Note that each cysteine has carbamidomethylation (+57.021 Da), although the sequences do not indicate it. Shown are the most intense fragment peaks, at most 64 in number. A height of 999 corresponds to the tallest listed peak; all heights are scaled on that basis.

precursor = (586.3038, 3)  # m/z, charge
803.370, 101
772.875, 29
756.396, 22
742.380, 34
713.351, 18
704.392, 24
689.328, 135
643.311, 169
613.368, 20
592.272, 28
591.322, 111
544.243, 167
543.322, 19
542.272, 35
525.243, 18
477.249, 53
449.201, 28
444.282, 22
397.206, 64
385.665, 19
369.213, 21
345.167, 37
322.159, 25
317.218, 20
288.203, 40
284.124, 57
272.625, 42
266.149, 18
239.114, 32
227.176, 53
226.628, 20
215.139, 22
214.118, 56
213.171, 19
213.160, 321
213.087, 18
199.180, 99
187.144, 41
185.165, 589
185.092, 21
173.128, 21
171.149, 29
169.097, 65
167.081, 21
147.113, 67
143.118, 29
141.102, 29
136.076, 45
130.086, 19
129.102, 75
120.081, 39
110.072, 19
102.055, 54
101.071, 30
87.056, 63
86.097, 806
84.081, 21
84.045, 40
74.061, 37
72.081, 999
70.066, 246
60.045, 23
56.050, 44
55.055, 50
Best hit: VLPADLM(+15.99)VVNPDCGLK (98%)
Mods: oxidation on M7 | Precursor error: -0.2 ppm | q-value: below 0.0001 | Source protein: 5-methyltetrahydropteroyltriglutamate--homocysteine S-methyltransferase (CNAG_01890, J9VXF1) | Protein's organism: Cryptococcus neoformans | Observed mass: 1755.890 Da | Residues whose order the peaks leave open: V1-L2, P3-M7, G14-L15
Assignments:
y1	147.113
y1^2+	74.061
y3	317.218
y4	477.249
y5	592.272
y6	689.328
y6^2+	345.167
y7	803.370
y14^2+	772.875
b2	213.160
b7	756.396
y1-H2O	129.102
y1-NH3	130.086
a2	185.165
internal PA-CO	141.102
internal PA	169.097
internal PD-CO	185.092
internal PD	213.087
internal VN	214.118
internal PAD	284.124
internal LPAD	397.206
internal PADLM(+15.99)	544.243
internal PADLM(+15.99)V	643.311
imm. P	70.066
imm. V	72.081
imm. K-NH3	84.081
imm. L/I	86.097
imm. N	87.056

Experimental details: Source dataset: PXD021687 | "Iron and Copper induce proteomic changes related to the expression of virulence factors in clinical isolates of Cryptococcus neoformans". In terms of species, the sample is from Cryptococcus neoformans VNI. Recorded for this sample: strain: clinical isolate 2807 (VNI); material: cytoplasmic protein extract of yeast cells; medium: minimal medium. Enzymatic digestion was performed using trypsin. Run on Q Exactive HF.